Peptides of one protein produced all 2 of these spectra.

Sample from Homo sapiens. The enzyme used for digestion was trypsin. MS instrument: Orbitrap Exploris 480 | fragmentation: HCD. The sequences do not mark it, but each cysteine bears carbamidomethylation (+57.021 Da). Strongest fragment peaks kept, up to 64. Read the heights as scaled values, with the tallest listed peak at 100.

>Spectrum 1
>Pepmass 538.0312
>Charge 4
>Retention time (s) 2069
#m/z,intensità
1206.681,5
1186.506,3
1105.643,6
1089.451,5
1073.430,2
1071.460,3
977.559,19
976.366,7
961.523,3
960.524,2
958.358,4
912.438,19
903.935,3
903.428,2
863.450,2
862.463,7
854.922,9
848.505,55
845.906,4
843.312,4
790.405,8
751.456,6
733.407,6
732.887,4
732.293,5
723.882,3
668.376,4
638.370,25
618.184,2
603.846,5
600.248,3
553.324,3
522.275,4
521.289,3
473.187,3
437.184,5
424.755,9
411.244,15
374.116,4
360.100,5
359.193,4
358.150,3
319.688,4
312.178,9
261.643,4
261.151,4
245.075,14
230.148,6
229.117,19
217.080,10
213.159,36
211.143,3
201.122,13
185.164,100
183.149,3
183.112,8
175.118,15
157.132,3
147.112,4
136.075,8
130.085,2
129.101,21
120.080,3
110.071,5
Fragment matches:
m/z 110.071: imm H
m/z 175.118: y(1)
m/z 183.149: int. PL-CO
m/z 185.164: a(2)
m/z 201.122: int. LD-CO
m/z 211.143: int. PL
m/z 213.159: b(2)
m/z 217.080: int. DE-CO
m/z 229.117: int. LD
m/z 230.148: int. TK
m/z 245.075: int. DE
m/z 261.643: y(4)-NH3^2
m/z 312.178: y(2)
m/z 319.688: y(5)^2
m/z 359.193: int. ETK
m/z 360.100: int. DED
m/z 374.116: int. EDE
m/z 411.244: y(3)
m/z 424.755: y(7)^2
m/z 473.187: int. LDED
m/z 521.289: y(4)-H2O
m/z 522.275: y(4)-NH3
m/z 553.324: y(9)^2
m/z 603.846: y(10)^2
m/z 638.370: y(5)
m/z 668.376: y(11)^2
m/z 723.882: y(12)-H2O^2
m/z 732.887: y(12)^2
m/z 751.456: y(6)
m/z 790.405: y(13)^2
m/z 848.505: y(7)
m/z 854.922: y(14)^2
m/z 903.428: y(15)-H2O^2
m/z 903.935: y(15)-H2O^2 isotope
m/z 912.438: y(15)^2
m/z 960.524: y(8)-NH3
m/z 977.559: y(8)
m/z 1105.643: y(9)
m/z 1206.681: y(10)
Rank 1: LVLDEDEETKEPLVQVHR
Assignment confidence: 99%

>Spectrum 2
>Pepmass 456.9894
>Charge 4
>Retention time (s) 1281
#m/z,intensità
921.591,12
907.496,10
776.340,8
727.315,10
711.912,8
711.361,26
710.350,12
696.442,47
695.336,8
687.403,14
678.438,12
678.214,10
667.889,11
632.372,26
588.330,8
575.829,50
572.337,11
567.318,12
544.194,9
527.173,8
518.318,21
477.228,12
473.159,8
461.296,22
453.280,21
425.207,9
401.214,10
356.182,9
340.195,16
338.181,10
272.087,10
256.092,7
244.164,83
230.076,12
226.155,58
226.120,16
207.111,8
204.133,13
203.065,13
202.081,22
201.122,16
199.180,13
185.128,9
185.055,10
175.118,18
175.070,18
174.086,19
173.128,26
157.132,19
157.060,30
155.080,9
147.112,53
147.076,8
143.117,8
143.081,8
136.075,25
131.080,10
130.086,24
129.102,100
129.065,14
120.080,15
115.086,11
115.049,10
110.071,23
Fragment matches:
m/z 129.102: y(1)-H2O
m/z 130.086: y(1)-NH3
m/z 147.112: y(1)
m/z 174.086: a(2)
m/z 185.055: b(2)-NH3
m/z 202.081: b(2)
m/z 226.155: y(2)-H2O
m/z 244.164: y(2)
m/z 272.087: b(3)-NH3
m/z 340.195: int. NPK
m/z 453.280: int. PNKL
m/z 461.296: y(8)^2
m/z 473.159: b(5)-H2O
m/z 518.318: y(9)^2
m/z 544.194: b(6)-H2O
m/z 567.318: y(10)-NH3^2
m/z 575.829: y(10)^2
m/z 632.372: y(11)^2
m/z 667.889: y(12)^2
m/z 696.442: y(6)
m/z 921.591: y(8)
Rank 1: NSSDSAIDNPKPNKLPK
Assignment confidence: 99%

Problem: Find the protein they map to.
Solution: Transcriptional regulator ATRX (ATRX, P46100).